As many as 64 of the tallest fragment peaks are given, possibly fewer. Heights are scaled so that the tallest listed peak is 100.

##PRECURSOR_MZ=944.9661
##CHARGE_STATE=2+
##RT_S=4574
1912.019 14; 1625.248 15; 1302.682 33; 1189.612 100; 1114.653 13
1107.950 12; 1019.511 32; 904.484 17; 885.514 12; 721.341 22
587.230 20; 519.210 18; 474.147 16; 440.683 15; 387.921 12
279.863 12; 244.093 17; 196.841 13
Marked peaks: y8 = 904.484; y9 = 1019.511; y11 = 1189.612; y12 = 1302.682; b2 = 244.093; b4 = 474.147; b5 = 587.230
Hits:
* DQDDLLGLDASEVELTR	90%
Mods: none | Monoisotopic mass: 1887.9062 Da | Mass error: +6.1 ppm | Intensity explained: 60% | Bonds covered: 6 of 16 | Protein: CCN family member 1 (Ccn1, P18406) | Position in protein: 174-190 | Protein's organism: Mus musculus | Termini: one end was not made by the enzyme | Residues whose order the peaks leave open: D1-Q2, G7-L8, A10-R17

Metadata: Derived from Mus musculus. Peptides were produced with trypsin as the protease. Spectra were acquired by HCD fragmentation; the instrument was Q Exactive.